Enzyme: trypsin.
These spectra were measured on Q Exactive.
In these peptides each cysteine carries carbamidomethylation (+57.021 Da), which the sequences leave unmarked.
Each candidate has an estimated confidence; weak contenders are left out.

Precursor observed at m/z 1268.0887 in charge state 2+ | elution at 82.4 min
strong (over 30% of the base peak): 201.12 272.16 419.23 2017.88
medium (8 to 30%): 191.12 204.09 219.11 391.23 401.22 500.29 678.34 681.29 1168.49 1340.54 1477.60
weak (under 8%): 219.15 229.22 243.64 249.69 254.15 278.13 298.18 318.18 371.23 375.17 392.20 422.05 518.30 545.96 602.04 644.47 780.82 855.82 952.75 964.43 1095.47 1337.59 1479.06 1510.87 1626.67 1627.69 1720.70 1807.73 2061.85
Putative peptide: TVAFVPISGWHGDNMLESSDNMK
Confidence in the match: firm
Elemental formula: C110H167N29O36S2
Mass error: +2.3 ppm
Neutral mass: 2534.163 Da
Ions assigned: int AF-CO 191.12, b2 201.12, int AF 219.11, b3-H2O 254.15, b3 272.16, int PIS 298.18, int VAF 318.18, y3-NH3 375.17, a4 391.23, y3 392.20, b4-H2O 401.22, b4 419.23, b5-H2O 500.29, b5 518.30, int PISGWH 678.34, y6 681.29, y10 1168.49, y12 1340.54, y13 1477.60, y15 1720.70, y16 1807.73, y18 2017.88